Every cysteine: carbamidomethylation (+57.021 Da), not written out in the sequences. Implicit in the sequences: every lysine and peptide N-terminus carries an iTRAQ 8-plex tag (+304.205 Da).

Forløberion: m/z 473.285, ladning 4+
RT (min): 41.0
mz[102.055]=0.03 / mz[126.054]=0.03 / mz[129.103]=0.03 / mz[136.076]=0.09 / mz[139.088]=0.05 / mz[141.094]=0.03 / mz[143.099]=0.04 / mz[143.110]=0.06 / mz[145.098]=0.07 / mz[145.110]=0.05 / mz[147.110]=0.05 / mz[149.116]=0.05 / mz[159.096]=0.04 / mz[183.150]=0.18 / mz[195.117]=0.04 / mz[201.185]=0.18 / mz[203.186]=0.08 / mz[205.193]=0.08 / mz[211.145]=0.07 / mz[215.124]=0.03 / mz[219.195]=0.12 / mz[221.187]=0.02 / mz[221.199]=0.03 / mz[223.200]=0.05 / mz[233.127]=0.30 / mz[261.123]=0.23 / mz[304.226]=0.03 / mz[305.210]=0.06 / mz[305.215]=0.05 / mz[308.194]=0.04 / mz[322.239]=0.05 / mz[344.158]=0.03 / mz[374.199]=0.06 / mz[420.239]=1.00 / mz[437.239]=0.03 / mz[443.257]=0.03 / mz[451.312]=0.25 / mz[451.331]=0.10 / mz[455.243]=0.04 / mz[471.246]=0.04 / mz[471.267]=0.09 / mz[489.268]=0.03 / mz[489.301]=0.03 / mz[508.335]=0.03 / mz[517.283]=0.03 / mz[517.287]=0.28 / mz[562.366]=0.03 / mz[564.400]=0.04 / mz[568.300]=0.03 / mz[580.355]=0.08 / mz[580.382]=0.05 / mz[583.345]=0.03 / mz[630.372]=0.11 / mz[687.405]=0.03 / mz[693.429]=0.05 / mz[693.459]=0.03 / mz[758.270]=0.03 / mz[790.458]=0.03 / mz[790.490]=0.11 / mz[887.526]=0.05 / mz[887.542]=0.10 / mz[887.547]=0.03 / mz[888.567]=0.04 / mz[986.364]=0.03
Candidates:
* DPIPYLPPLEK	0.99
Modified residues: only the fixed ones; Elemental formula: C76[13C]14H144N18[15N]2O23; Protein match: U1 small nuclear ribonucleoprotein 70 kDa (SNRNP70, A0ABI7YGJ2); Location: 17-27; Observed mass: 1889.111 Da; Stretches of unproven order: P4-L6
Interpreted peaks:
mz[102.055]=0.03 <E immonium> / mz[126.054]=0.03 <unassigned> / mz[129.103]=0.03 <unassigned> / mz[136.076]=0.09 <Y immonium> / mz[139.088]=0.05 <unassigned> / mz[141.094]=0.03 <unassigned> / mz[143.099]=0.04 <unassigned> / mz[143.110]=0.06 <unassigned> / mz[145.098]=0.07 <unassigned> / mz[145.110]=0.05 <unassigned> / mz[147.110]=0.05 <unassigned> / mz[149.116]=0.05 <unassigned> / mz[159.096]=0.04 <unassigned> / mz[183.150]=0.18 <unassigned> / mz[195.117]=0.04 <unassigned> / mz[201.185]=0.18 <unassigned> / mz[203.186]=0.08 <unassigned> / mz[205.193]=0.08 <unassigned> / mz[211.145]=0.07 <unassigned> / mz[215.124]=0.03 <unassigned> / mz[219.195]=0.12 <unassigned> / mz[221.187]=0.02 <unassigned> / mz[221.199]=0.03 <unassigned> / mz[223.200]=0.05 <unassigned> / mz[233.127]=0.30 <unassigned> / mz[261.123]=0.23 <unassigned> / mz[304.226]=0.03 <unassigned> / mz[305.210]=0.06 <intact tag> / mz[305.215]=0.05 <unassigned> / mz[308.194]=0.04 <internal PIP> / mz[322.239]=0.05 <unassigned> / mz[344.158]=0.03 <unassigned> / mz[374.199]=0.06 <unassigned> / mz[420.239]=1.00 <b1> / mz[437.239]=0.03 <internal PPLE> / mz[443.257]=0.03 <unassigned> / mz[451.312]=0.25 <y1> / mz[451.331]=0.10 <unassigned> / mz[455.243]=0.04 <unassigned> / mz[471.246]=0.04 <unassigned> / mz[471.267]=0.09 <unassigned> / mz[489.268]=0.03 <unassigned> / mz[489.301]=0.03 <a2> / mz[508.335]=0.03 <unassigned> / mz[517.283]=0.03 <unassigned> / mz[517.287]=0.28 <b2> / mz[562.366]=0.03 <unassigned> / mz[564.400]=0.04 <unassigned> / mz[568.300]=0.03 <unassigned> / mz[580.355]=0.08 <y2> / mz[580.382]=0.05 <unassigned> / mz[583.345]=0.03 <unassigned> / mz[630.372]=0.11 <b3> / mz[687.405]=0.03 <y9²⁺> / mz[693.429]=0.05 <y3> / mz[693.459]=0.03 <unassigned> / mz[758.270]=0.03 <unassigned> / mz[790.458]=0.03 <unassigned> / mz[790.490]=0.11 <y4> / mz[887.526]=0.05 <unassigned> / mz[887.542]=0.10 <unassigned> / mz[887.547]=0.03 <y5> / mz[888.567]=0.04 <unassigned> / mz[986.364]=0.03 <unassigned>

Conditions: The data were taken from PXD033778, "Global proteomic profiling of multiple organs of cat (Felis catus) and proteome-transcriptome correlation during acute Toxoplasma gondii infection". Biological source: Felis catus. The protease used was trypsin. Acquired on TripleTOF 5600.